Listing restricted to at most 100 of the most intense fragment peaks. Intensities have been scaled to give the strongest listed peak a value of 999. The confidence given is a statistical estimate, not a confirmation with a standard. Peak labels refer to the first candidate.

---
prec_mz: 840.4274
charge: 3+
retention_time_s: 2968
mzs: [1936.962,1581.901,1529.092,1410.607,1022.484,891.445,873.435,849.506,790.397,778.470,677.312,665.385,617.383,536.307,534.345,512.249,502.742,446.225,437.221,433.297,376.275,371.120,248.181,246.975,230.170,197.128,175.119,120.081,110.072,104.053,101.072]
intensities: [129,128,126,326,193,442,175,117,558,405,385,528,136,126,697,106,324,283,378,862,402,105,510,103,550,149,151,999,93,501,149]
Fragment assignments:
immonium M 104.05
immonium F 120.08
whole tag 230.17
y1 376.28
y2 433.30
y3 534.35
y4 665.39
b4 677.31
y5 778.47
b5 790.40
y6 849.51
b6-H2O 873.44
b6 891.45
b7 1022.48
b11 1410.61
Rank 1: [+229.1629]-ADC[+57.0215]TITMADSDFLALMTGK[+229.1629]
Estimated confidence: 99%
Monoisotopic mass: 2518.2523 Da | Share of listed intensity explained: 70% | Bond coverage: 11 of 18 | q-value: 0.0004 | From protein: Sterol carrier protein 2 (SCP2, P22307) | Position in protein: 493-511 | Precursor neutral mass: 2518.260 Da

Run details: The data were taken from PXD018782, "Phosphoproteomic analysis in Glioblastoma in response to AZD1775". The material is from Homo sapiens. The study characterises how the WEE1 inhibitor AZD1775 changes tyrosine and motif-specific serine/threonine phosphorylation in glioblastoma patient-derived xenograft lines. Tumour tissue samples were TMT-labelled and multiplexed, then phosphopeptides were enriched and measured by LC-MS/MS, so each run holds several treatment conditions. The protease used was trypsin. Note that fragmentation was by HCD.